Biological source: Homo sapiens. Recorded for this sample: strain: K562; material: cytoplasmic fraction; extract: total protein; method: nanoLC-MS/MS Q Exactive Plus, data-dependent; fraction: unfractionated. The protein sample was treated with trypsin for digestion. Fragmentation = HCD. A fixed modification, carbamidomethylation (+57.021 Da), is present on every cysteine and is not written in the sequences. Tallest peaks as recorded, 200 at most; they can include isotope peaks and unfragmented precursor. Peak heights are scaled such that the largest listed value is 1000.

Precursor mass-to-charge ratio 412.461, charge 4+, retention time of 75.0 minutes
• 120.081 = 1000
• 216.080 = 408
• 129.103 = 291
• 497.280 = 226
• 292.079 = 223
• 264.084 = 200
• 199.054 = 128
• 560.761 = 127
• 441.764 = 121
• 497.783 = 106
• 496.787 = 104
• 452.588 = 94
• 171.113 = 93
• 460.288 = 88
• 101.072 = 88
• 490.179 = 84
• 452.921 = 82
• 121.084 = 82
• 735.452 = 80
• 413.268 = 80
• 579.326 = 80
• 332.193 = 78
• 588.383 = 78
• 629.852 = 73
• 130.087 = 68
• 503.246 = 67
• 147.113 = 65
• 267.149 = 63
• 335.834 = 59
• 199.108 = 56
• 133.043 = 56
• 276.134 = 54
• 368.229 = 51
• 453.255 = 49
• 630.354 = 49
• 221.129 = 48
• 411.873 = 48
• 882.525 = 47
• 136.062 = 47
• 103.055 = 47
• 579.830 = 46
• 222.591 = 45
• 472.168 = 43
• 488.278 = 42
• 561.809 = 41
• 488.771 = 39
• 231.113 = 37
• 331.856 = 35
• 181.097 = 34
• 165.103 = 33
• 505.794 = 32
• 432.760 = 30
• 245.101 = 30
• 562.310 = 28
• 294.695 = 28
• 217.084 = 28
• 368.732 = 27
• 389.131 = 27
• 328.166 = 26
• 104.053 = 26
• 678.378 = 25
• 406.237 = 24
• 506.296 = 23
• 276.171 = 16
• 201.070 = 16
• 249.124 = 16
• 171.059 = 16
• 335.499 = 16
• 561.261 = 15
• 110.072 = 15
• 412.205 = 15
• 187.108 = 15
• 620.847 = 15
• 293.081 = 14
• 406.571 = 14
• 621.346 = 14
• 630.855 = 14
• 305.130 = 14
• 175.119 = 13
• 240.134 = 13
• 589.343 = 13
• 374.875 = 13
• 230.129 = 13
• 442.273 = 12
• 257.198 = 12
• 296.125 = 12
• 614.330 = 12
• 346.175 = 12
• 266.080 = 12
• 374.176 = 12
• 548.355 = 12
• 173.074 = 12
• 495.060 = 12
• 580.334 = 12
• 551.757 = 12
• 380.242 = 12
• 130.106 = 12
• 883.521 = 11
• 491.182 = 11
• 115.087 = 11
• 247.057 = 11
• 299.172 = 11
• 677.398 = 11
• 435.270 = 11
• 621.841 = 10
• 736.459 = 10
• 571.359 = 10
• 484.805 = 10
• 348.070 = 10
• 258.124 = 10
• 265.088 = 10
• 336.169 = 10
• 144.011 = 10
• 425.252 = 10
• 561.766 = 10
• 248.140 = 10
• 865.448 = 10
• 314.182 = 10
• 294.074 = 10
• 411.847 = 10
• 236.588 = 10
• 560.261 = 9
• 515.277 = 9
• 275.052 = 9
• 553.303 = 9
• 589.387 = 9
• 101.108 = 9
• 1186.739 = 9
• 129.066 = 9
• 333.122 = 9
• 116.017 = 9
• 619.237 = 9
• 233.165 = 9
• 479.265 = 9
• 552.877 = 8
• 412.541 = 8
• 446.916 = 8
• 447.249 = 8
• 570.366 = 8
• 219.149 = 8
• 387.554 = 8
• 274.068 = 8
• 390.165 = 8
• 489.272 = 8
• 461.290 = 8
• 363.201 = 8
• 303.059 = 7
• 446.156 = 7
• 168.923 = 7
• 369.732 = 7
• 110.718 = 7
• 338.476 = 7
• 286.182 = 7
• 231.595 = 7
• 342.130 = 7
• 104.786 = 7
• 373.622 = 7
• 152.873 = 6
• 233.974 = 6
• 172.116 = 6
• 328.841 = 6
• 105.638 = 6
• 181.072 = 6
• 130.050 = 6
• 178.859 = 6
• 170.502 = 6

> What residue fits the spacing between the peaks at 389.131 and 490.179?
Here the gap is 101.048, a match for threonine (T) with its residue mass of 101.048.

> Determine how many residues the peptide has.
Peptide length = 13 residues.

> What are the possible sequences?
CMPTFQFFKKGQK
Conf.: 0.99
Close rivals: none

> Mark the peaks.
120.081: immonium F | 129.103: y1-H2O+ | 497.280: y8-NH3++ | 292.079: b2+ | 264.084: a2+ | 441.764: y7++ | 497.783: y8-NH3++ iso1 | 452.588: y11+++ | 171.113: int PT-CO | 460.288: y4+ | 101.072: immonium Q | 490.179: b4+ | 452.921: y11+++ iso1 | 121.084: immonium F iso1 | 735.452: y6+ | 579.326: y9++ | 332.193: y3+ | 588.383: y5+ | 629.852: y10++ | 130.087: y1-NH3+ | 147.113: y1+ | 199.108: int PT | 133.043: a1+ | 276.134: int FQ | 368.229: y6++ | 453.255: y11+++ iso2 | 630.354: y10++ iso1 | 221.129: int TF-CO | 882.525: y7+ | 579.830: y9++ iso1 | 472.168: b4-H2O+ | 231.113: int TF-H2O | 181.097: int PT-H2O | 505.794: y8++ | 294.695: y5++ | 368.732: y6++ iso1 | 389.131: b3+ | 328.166: int PTF-H2O | 104.053: immonium M | 678.378: y11++ | 506.296: y8++ iso1 | 276.171: int FK | 249.124: int TF | 620.847: y10-H2O++ | 293.081: b2+ iso1 | 621.346: y10-H2O++ iso1 | 630.855: y10++ iso2 | 257.198: int KK | 346.175: int PTF | 580.334: y9++ iso2 | 130.106: y1-H2O+ iso1 | 883.521: y7+ iso1 | 491.182: b4+ iso1 | 736.459: y6+ iso1 | 571.359: y5-NH3+ | 265.088: a2+ iso1 | 248.140: int FQ-CO | 314.182: y3-H2O+ | 589.387: y5+ iso1 | 101.108: immonium K | 619.237: b5-H2O+ | 274.068: b2-H2O+ | 461.290: int FKKG | 286.182: y5-NH3++ | 172.116: int PT-CO iso1

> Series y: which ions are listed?
y1, y3, y4, y5, y6, y7, y8, y9, y10 and y11.